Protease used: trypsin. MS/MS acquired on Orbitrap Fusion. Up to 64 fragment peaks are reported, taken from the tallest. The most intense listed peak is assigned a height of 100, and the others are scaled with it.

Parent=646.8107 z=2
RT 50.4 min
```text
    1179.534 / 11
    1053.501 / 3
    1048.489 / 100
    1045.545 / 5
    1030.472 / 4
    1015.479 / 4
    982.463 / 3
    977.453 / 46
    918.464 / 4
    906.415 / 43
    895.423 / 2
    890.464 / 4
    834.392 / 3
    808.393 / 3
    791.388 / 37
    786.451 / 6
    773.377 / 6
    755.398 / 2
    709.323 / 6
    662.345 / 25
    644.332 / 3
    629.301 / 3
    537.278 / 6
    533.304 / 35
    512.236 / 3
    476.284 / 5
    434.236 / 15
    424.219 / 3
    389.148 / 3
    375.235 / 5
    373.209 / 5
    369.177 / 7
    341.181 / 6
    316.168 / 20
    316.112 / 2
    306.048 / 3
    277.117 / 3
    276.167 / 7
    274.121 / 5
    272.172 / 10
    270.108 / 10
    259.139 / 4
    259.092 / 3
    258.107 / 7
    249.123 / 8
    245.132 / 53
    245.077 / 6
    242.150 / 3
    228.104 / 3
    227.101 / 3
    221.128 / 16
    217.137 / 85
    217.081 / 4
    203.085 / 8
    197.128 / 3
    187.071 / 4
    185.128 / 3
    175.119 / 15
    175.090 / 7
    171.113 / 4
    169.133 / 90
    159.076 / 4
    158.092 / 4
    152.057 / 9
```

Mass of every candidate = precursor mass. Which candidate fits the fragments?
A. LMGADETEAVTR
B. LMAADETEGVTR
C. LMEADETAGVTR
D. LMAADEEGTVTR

Candidate D. The b and y ion matches total 6 for A, 11 for B, 6 for C and 13 for D.

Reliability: 0.99
Peak identities:
y1	175.12
y2	276.17
y3	375.24
y4	476.28
y5	533.30
y6	662.35
y7	791.39
y8	906.42
y9	977.45
y10	1048.49
y11	1179.53
b2	245.13
b3	316.17
y1-NH3	158.09
y2-NH3	259.14
y6-H2O	644.33
y7-H2O	773.38
y10-H2O	1030.47
a2	217.14
internal GT	159.08
internal MA-CO	175.09
internal AD	187.07
internal MA	203.09
internal DE-CO	217.08
internal DE	245.08
internal AAD	258.11
internal EE	259.09
internal MAA	274.12
internal ADE	316.11
internal MAAD	389.15